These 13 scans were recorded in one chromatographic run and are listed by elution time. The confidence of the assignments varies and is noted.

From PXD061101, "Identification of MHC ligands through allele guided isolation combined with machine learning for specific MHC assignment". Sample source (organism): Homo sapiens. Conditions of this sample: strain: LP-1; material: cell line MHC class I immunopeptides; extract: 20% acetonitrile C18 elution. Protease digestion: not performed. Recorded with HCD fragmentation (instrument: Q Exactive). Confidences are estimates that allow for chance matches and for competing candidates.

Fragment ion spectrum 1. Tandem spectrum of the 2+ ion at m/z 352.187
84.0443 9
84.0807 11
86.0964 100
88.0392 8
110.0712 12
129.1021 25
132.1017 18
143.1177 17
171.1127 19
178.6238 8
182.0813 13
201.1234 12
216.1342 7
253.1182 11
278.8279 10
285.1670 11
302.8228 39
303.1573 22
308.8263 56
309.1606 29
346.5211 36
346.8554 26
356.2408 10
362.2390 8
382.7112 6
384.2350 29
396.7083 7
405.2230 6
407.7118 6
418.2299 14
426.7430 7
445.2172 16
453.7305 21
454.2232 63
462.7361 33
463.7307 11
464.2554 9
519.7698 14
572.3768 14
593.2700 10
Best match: no reliable match

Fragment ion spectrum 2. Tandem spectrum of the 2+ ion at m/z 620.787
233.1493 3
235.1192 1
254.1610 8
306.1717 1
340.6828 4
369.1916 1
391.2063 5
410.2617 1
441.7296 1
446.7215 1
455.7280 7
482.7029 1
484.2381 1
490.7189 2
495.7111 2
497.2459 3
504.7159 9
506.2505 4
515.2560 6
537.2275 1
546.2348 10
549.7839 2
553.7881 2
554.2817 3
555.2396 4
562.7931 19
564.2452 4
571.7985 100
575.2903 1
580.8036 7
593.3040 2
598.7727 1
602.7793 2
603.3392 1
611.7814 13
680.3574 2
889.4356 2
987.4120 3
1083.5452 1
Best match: no confident match

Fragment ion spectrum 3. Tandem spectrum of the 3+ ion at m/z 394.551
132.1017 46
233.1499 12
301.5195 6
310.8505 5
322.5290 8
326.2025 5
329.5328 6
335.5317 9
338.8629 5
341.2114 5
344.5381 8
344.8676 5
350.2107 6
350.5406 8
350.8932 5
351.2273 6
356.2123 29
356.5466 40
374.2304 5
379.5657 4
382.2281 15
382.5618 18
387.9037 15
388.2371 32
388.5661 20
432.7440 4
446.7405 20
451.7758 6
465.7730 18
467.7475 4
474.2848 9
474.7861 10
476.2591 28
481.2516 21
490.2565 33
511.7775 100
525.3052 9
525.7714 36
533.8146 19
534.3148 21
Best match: no confident match

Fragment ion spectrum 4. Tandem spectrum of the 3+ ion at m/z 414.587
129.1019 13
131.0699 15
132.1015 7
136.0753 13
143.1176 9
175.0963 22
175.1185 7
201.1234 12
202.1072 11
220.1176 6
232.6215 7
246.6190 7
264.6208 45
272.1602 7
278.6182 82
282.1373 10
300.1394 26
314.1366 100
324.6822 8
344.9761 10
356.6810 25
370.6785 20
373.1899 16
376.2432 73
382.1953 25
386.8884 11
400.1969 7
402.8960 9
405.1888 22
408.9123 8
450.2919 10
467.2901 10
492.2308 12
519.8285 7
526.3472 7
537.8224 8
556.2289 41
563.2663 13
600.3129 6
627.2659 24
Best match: DARGTVVLRVR
Confidence: medium, 70%
Ions assigned:
mz,ion
175.12,y1
376.24,y10+++
400.20,b4
408.91,precursor-NH3+++
450.29,y8++
519.83,y9-NH3++
526.35,y4-NH3
600.31,b6

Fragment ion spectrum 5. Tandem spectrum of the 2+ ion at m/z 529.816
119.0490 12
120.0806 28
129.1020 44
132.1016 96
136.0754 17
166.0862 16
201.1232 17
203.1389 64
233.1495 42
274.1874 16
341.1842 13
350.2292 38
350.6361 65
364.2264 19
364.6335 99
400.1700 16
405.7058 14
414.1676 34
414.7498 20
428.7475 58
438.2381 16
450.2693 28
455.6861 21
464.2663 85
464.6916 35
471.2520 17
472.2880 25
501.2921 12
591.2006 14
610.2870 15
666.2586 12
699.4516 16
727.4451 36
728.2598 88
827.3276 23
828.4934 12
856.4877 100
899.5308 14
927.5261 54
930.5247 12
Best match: KRITVEEAL
Confidence: low, 40%
Next best: KVRETIEAL (very low, 35%)
Ions assigned, assuming the first:
mz,ion
132.10,y1
203.14,y2
364.23,b6++
428.75,b7++
464.27,b8++
699.45,a6
727.45,b6
828.49,a7
856.49,b7
899.53,a8
927.53,b8
930.52,y8

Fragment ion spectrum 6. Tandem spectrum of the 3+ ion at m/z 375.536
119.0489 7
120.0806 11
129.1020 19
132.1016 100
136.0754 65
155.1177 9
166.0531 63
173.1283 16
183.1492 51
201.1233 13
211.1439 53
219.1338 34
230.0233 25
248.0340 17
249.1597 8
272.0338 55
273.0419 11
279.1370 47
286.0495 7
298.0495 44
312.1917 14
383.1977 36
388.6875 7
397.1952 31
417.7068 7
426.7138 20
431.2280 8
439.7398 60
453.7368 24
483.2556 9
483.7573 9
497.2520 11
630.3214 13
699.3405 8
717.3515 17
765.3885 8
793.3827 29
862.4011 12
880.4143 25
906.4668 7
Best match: no confident match

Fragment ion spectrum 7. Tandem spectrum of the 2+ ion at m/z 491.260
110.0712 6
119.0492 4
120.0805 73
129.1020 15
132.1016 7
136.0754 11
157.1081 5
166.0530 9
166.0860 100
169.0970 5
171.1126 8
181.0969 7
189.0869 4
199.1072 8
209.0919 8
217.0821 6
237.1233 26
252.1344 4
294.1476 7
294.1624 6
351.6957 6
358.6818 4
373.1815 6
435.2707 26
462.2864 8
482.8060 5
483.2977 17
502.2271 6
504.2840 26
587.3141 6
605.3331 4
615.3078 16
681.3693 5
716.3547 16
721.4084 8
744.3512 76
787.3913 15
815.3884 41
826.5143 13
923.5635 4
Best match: (pyro)-QPAPTPLKM(ox)
Confidence: medium, 80%
Ions assigned:
mz,ion
166.05,y1
181.10,a2
209.09,b2
252.13,a3
294.15,y2
294.16,y5-H2O++
351.70,y6++
504.28,y4
605.33,y5

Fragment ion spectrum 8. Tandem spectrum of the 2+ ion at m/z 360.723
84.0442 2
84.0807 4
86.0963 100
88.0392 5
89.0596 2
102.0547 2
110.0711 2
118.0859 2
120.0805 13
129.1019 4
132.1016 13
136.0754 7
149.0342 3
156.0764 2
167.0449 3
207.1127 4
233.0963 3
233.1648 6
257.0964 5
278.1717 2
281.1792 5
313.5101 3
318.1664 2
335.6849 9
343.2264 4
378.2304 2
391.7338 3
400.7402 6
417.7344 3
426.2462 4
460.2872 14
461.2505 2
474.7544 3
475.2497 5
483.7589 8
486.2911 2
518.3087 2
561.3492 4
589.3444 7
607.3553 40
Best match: unassigned

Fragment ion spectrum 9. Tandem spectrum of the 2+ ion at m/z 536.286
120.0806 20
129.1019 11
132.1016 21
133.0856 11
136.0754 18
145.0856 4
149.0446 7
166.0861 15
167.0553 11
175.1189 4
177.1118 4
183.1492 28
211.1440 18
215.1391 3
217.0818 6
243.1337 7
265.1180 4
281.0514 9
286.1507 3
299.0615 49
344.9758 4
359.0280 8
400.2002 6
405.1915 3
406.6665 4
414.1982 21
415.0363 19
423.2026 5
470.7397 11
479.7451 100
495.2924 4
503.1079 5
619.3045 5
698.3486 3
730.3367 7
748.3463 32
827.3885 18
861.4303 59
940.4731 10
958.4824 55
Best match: LPLERDSEL
Confidence: fairly high, 95%
Calculated monoisotopic mass: 1070.5608 Da; Explained intensity: 58%; Protein match: E3 ubiquitin-protein ligase UBR5 (UBR5, O95071); Position in protein: 299-307; Protein's organism: Homo sapiens; Stretches of unproven order: R5-E8
Ions assigned:
mz,ion
132.10,y1
183.15,a2
211.14,b2
217.08,internal-SE
243.13,y2-H2O
286.15,internal-ER
470.74,b8++
479.75,y8++
619.30,y5
698.35,internal-PLERDS
730.34,y6-H2O
748.35,y6
861.43,y7
940.47,b8
958.48,y8

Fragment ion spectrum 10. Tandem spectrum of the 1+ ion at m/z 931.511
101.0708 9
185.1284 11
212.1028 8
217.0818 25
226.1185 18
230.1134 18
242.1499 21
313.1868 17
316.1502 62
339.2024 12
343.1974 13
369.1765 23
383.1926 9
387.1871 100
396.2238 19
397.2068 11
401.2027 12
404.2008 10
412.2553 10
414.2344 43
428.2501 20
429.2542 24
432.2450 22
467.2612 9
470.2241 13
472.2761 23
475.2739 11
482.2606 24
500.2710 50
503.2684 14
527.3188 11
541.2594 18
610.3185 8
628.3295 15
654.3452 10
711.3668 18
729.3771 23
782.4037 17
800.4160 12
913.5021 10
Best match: SEVALQTAL
Confidence: high, 99%
Calculated monoisotopic mass: 930.5022 Da; Explained intensity: 74%; Stretches of unproven order: S1-E2
Ions assigned:
mz,ion
101.07,Imm-Q
185.13,y2-H2O
212.10,internal-QT-H2O
217.08,b2
230.11,internal-QT
242.15,internal-LQ
313.19,internal-ALQ
316.15,b3
343.20,internal-LQT
369.18,b4-H2O
387.19,b4
412.26,internal-VALQ
414.23,y4-H2O
432.25,y4
472.28,a5
482.26,b5-H2O
500.27,b5
527.32,y5-H2O
610.32,b6-H2O
628.33,b6
711.37,b7-H2O
729.38,b7
782.40,b8-H2O
800.42,b8
913.50,precursor-H2O

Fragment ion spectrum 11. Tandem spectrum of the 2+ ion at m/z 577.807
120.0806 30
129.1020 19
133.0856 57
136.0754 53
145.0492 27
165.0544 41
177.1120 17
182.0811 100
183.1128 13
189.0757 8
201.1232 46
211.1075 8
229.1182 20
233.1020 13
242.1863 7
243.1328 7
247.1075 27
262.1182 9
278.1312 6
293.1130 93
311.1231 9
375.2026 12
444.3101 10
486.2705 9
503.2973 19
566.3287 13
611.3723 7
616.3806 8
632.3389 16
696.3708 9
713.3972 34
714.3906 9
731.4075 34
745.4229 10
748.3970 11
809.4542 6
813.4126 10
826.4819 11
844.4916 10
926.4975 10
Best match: no peptide assigned

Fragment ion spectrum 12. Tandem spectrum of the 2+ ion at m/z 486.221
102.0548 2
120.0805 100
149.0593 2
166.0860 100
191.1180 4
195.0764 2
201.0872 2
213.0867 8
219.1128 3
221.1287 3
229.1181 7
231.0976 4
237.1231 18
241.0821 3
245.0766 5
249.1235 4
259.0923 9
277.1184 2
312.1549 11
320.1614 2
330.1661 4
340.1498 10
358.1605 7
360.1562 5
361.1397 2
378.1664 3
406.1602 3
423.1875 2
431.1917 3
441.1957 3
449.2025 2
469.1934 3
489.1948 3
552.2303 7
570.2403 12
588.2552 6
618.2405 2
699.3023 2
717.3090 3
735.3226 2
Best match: EEVETFAF
Confidence: fairly high, 85%
Calculated monoisotopic mass: 970.4284 Da; Explained intensity: 83%; Stretches of unproven order: E4-T5
Ions assigned:
mz,ion
102.05,a1
120.08,Imm-F
166.09,y1
219.11,y2-H2O
221.13,internal-TF-CO
229.12,internal-EV
231.10,a2
237.12,y2
241.08,b2-H2O
249.12,internal-TF
259.09,b2
320.16,internal-TFA
330.17,a3
340.15,b3-H2O
358.16,b3
360.16,internal-ETF-H2O
378.17,internal-ETF
449.20,internal-ETFA
469.19,b4-H2O
570.24,b5-H2O
588.26,b5
717.31,b6-H2O
735.32,b6

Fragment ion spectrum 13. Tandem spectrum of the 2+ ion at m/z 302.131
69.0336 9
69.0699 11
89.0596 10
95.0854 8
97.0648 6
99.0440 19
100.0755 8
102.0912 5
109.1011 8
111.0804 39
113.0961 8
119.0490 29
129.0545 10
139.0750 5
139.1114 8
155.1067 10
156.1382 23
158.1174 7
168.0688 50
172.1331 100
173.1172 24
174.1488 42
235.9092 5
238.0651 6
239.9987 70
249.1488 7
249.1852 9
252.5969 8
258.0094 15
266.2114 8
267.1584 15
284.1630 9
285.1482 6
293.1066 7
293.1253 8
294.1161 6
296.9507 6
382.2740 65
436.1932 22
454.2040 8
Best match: unassigned